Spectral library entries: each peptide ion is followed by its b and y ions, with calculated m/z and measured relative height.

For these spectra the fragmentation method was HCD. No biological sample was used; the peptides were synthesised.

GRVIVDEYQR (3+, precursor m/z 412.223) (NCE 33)
- 152.092 | 1 [y2²⁺]
- 175.119 | 32 [y1]
- 213.645 | 1 [b4²⁺]
- 214.130 | 20 [b2]
- 233.624 | 3 [y3²⁺]
- 263.179 | 1 [b5²⁺]
- 298.145 | 1 [y4²⁺]
- 303.178 | 43 [y2]
- 313.198 | 37 [b3]
- 320.692 | 1 [b6²⁺]
- 426.282 | 100 [b4]
- 466.241 | 53 [y3]
- 525.351 | 16 [b5]
- 595.283 | 26 [y4]
- 640.378 | 26 [b6]
- 710.310 | 32 [y5]
- 769.420 | 6 [b7]
- 809.379 | 3 [y6]
- 932.484 | 1 [b8]

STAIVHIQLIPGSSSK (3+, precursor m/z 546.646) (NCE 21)
- 147.113 | 1 [y1]
- 161.092 | 15 [y3²⁺]
- 189.087 | 26 [b2]
- 234.145 | 1 [y2]
- 260.124 | 4 [b3]
- 281.645 | 15 [y6²⁺]
- 321.177 | 1 [y3]
- 338.187 | 1 [y7²⁺]
- 373.208 | 2 [b4]
- 408.209 | 1 [y4]
- 425.743 | 3 [b8²⁺]
- 458.759 | 1 [y9²⁺]
- 465.230 | 1 [y5]
- 472.277 | 1 [b5]
- 482.285 | 11 [b9²⁺]
- 515.301 | 1 [y10²⁺]
- 538.827 | 6 [b10²⁺]
- 562.283 | 49 [y6]
- 583.830 | 5 [y11²⁺]
- 587.353 | 1 [b11²⁺]
- 609.336 | 1 [b6]
- 633.364 | 16 [y12²⁺]
- 675.367 | 2 [y7]
- 689.906 | 19 [y13²⁺]
- 702.896 | 1 [b14²⁺]
- 722.420 | 1 [b7]
- 725.425 | 100 [y14²⁺]
- 775.949 | 3 [y15²⁺]
- 788.451 | 2 [y8]
- 850.478 | 2 [b8]
- 916.510 | 1 [y9]
- 963.562 | 12 [b9]
- 1029.594 | 1 [y10]
- 1076.646 | 3 [b10]
- 1166.653 | 1 [y11]

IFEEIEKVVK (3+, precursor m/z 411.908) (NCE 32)
- 147.113 | 100 [y1]
- 173.128 | 65 [y3²⁺]
- 246.181 | 37 [y2]
- 261.160 | 20 [b2]
- 345.250 | 26 [y3]
- 473.345 | 35 [y4]
- 487.282 | 29 [y8²⁺]
- 560.816 | 68 [y9²⁺]
- 602.387 | 64 [y5]
- 715.471 | 41 [y6]
- 844.514 | 98 [y7]
- 973.556 | 38 [y8]

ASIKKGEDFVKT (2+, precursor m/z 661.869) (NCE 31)
- 120.066 | 8 [y1]
- 159.076 | 15 [b2]
- 248.160 | 100 [y2]
- 528.350 | 12 [b5]
- 538.293 | 17 [b10²⁺]
- 602.340 | 26 [b11²⁺]
- 714.414 | 11 [b7]
- 795.388 | 39 [y7]
- 829.441 | 23 [b8]
- 923.483 | 29 [y8]
- 976.510 | 36 [b9]
- 1051.578 | 12 [y9]
- 1075.578 | 86 [b10]

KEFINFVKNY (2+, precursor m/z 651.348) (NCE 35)
- 182.081 | 36 [y1]
- 258.145 | 35 [b2]
- 296.124 | 74 [y2]
- 390.208 | 14 [b6²⁺]
- 405.213 | 36 [b3]
- 424.219 | 100 [y3]
- 518.297 | 31 [b4]
- 523.287 | 18 [y4]
- 560.811 | 23 [b9²⁺]
- 632.340 | 27 [b5]
- 670.356 | 11 [y5]
- 779.409 | 50 [b6]
- 784.399 | 15 [y6]
- 878.477 | 70 [b7]
- 897.483 | 8 [y7]
- 1006.572 | 22 [b8]
- 1044.551 | 16 [y8]
- 1173.594 | 6 [y9]

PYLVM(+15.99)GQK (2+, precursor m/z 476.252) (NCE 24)
- 147.113 | 13 [y1]
- 261.123 | 58 [b2]
- 275.171 | 1 [y2]
- 332.193 | 7 [y3]
- 374.207 | 18 [b3]
- 427.726 | 5 [y7²⁺]
- 473.276 | 6 [b4]
- 479.228 | 14 [y4]
- 578.297 | 33 [y5]
- 620.311 | 6 [b5]
- 677.333 | 2 [b6]
- 691.381 | 100 [y6]
- 805.391 | 4 [b7]
- 854.444 | 57 [y7]

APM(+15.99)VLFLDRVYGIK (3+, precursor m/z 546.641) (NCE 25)
- 147.113 | 15 [y1]
- 169.097 | 22 [b2]
- 260.197 | 1 [y2]
- 316.133 | 4 [b3]
- 317.218 | 2 [y3]
- 368.229 | 9 [y6²⁺]
- 415.201 | 8 [b4]
- 425.743 | 2 [y7²⁺]
- 480.282 | 3 [y4]
- 482.285 | 4 [y8²⁺]
- 528.285 | 7 [b5]
- 530.286 | 4 [b9²⁺]
- 555.819 | 27 [y9²⁺]
- 579.350 | 2 [y5]
- 579.821 | 2 [b10²⁺]
- 612.361 | 51 [y10²⁺]
- 661.352 | 1 [b11²⁺]
- 661.895 | 65 [y11²⁺]
- 675.353 | 1 [b6]
- 689.863 | 8 [b12²⁺]
- 735.413 | 100 [y12²⁺]
- 746.405 | 3 [b13²⁺]
- 783.939 | 21 [y13²⁺]
- 788.438 | 1 [b7]
- 850.478 | 1 [y7]
- 903.464 | 1 [b8]
- 963.562 | 1 [y8]
- 1110.631 | 1 [y9]
- 1378.719 | 2 [b12]

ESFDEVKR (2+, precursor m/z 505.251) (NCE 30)
- 175.119 | 72 [y1]
- 217.082 | 16 [b2]
- 266.166 | 3 [y4²⁺]
- 303.214 | 31 [y2]
- 323.680 | 17 [y5²⁺]
- 397.214 | 54 [y6²⁺]
- 402.282 | 42 [y3]
- 418.195 | 4 [b7²⁺]
- 440.730 | 65 [y7²⁺]
- 531.325 | 57 [y4]
- 646.352 | 100 [y5]
- 793.420 | 43 [y6]
- 880.452 | 21 [y7]

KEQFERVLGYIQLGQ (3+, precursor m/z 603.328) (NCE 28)
- 147.076 | 61 [y1]
- 204.098 | 65 [y2]
- 258.145 | 1 [b2]
- 317.182 | 18 [y3]
- 386.203 | 1 [b3]
- 445.241 | 3 [y4]
- 515.788 | 2 [b8²⁺]
- 544.298 | 2 [b9²⁺]
- 558.325 | 1 [y5]
- 625.830 | 37 [b10²⁺]
- 682.372 | 42 [b11²⁺]
- 711.891 | 1 [y12²⁺]
- 746.401 | 100 [b12²⁺]
- 775.920 | 2 [y13²⁺]
- 802.943 | 38 [b13²⁺]
- 831.454 | 31 [b14²⁺]
- 917.484 | 2 [b7]
- 1030.568 | 3 [b8]
- 1087.589 | 2 [b9]
- 1250.653 | 2 [b10]
- 1363.737 | 2 [b11]

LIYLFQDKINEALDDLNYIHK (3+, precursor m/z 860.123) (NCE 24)
- 147.113 | 25 [y1]
- 227.175 | 61 [b2]
- 390.239 | 59 [b3]
- 503.323 | 18 [b4]
- 674.362 | 17 [y5]
- 689.374 | 16 [b11²⁺]
- 722.857 | 18 [y12²⁺]
- 838.948 | 34 [b14²⁺]
- 843.446 | 13 [y14²⁺]
- 900.960 | 22 [y15²⁺]
- 902.473 | 23 [y7]
- 964.989 | 16 [y16²⁺]
- 1017.500 | 58 [y8]
- 1038.523 | 77 [y17²⁺]
- 1095.066 | 35 [y18²⁺]
- 1130.584 | 31 [y9]
- 1176.597 | 100 [y19²⁺]

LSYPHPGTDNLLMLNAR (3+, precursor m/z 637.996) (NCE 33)
- 175.119 | 6 [y1]
- 201.123 | 11 [b2]
- 246.156 | 4 [y2]
- 302.665 | 2 [y5²⁺]
- 360.199 | 16 [y3]
- 461.239 | 2 [b4]
- 473.283 | 43 [y4]
- 541.749 | 4 [b10²⁺]
- 598.291 | 13 [b11²⁺]
- 598.298 | 13 [b5]
- 604.324 | 100 [y5]
- 657.845 | 13 [y12²⁺]
- 717.408 | 59 [y6]
- 720.353 | 20 [b13²⁺]
- 726.375 | 7 [y13²⁺]
- 774.901 | 11 [y14²⁺]
- 830.492 | 4 [y7]
- 856.433 | 5 [y15²⁺]
- 899.949 | 10 [y16²⁺]
- 944.535 | 4 [y8]
- 968.447 | 4 [b9]
- 1059.562 | 1 [y9]
- 1082.490 | 25 [b10]
- 1195.574 | 16 [b11]
- 1217.631 | 3 [y11]
- 1308.658 | 4 [b12]
- 1314.683 | 20 [y12]

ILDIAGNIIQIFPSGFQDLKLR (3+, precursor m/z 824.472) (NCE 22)
- 175.119 | 7 [y1]
- 227.175 | 70 [b2]
- 342.202 | 75 [b3]
- 455.286 | 23 [b4]
- 526.324 | 36 [b5]
- 580.825 | 20 [y10²⁺]
- 583.345 | 6 [b6]
- 654.359 | 20 [y11²⁺]
- 697.388 | 7 [b7]
- 710.901 | 8 [y12²⁺]
- 774.930 | 13 [y13²⁺]
- 810.472 | 21 [b8]
- 831.472 | 44 [y14²⁺]
- 888.014 | 16 [y15²⁺]
- 923.556 | 7 [b9]
- 945.036 | 16 [y16²⁺]
- 973.547 | 91 [y17²⁺]
- 1009.065 | 98 [y18²⁺]
- 1051.615 | 10 [b10]
- 1065.607 | 28 [y19²⁺]
- 1123.121 | 100 [y20²⁺]
- 1160.642 | 21 [y10]
- 1179.663 | 13 [y21²⁺]
- 1307.711 | 6 [y11]

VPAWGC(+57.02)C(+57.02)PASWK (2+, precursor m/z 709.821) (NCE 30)
- 147.113 | 8 [y1]
- 197.128 | 20 [b2]
- 268.166 | 16 [b3]
- 333.192 | 9 [y2]
- 420.224 | 10 [y3]
- 454.245 | 6 [b4]
- 454.691 | 1 [y7²⁺]
- 491.261 | 1 [y4]
- 511.266 | 2 [b5]
- 576.242 | 16 [y9²⁺]
- 588.314 | 21 [y5]
- 611.760 | 3 [y10²⁺]
- 660.287 | 100 [y11²⁺]
- 748.345 | 11 [y6]
- 831.328 | 4 [b7]
- 908.375 | 10 [y7]
- 965.397 | 63 [y8]
- 999.418 | 2 [b9]
- 1086.450 | 3 [b10]
- 1151.476 | 44 [y9]
- 1222.513 | 37 [y10]
- 1319.566 | 7 [y11]